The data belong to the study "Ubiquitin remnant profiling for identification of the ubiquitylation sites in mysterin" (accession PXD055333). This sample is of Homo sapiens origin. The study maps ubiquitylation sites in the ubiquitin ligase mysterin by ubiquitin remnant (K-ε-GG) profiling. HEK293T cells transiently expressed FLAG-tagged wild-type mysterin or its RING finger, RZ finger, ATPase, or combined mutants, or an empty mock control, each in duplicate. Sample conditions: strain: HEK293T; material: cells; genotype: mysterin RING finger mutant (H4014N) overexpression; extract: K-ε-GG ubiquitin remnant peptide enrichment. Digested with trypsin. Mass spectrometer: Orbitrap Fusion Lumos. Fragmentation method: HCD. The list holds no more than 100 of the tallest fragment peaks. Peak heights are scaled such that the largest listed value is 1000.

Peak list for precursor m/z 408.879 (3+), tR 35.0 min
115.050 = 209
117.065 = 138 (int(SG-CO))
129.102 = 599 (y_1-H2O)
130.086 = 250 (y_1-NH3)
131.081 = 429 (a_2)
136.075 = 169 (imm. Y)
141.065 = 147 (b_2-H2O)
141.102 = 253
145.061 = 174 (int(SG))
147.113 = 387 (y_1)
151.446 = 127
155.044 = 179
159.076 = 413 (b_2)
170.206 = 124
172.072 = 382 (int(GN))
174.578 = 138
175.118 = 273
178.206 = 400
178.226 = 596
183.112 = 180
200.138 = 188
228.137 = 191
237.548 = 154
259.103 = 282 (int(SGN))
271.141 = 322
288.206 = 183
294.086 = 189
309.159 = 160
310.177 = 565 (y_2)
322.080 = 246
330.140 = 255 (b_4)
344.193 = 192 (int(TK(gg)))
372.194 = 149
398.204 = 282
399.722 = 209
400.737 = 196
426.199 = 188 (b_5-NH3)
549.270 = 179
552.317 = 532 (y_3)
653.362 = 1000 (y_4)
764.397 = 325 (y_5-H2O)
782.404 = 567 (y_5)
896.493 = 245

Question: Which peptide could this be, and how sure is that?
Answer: {"ASGNLETK(gg)YK": 0.99}

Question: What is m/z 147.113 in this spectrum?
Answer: That's y_1 at m/z 147.113, in other words the last residue (K), charge 1+.